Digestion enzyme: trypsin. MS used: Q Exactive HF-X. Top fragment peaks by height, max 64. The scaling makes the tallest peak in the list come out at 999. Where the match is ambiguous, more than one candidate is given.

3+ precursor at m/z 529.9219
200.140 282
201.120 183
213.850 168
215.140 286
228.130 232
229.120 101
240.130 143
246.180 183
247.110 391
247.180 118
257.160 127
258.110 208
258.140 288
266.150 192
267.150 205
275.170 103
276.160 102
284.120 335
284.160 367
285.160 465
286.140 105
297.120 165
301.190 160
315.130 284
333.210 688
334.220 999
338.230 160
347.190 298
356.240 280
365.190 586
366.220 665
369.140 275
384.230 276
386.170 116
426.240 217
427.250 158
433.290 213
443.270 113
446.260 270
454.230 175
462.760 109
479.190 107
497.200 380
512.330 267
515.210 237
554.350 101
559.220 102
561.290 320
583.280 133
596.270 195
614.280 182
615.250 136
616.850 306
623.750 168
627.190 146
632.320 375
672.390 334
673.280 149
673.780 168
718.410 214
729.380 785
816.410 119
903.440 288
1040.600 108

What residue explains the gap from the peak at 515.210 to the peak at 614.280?
The separation is 99.070, consistent with valine (V) at residue mass 99.068.

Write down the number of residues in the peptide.
Peptide length = 16 residues.

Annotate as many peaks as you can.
[(729.380, "y7"), (365.190, "y7 2+"), (497.200, "b5-H2O"), (632.320, "y6"), (561.290, "y5"), (347.190, "y3"), (903.440, "y9"), (258.140, "y2-H2O"), (315.130, "int. GEQ"), (369.140, "b4-H2O"), (446.260, "y4"), (515.210, "b5"), (258.110, "b3"), (596.270, "b6-H2O"), (614.280, "b6"), (454.230, "int. PADVA"), (297.120, "int. GEQ-H2O"), (816.410, "y8"), (386.170, "int. AGEQ"), (286.140, "int. ADV"), (276.160, "y2")]

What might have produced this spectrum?
EAGEQVASSPADVAEK [very high]

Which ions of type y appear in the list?
y2, y3, y4, y5, y6, y7, y8 and y9.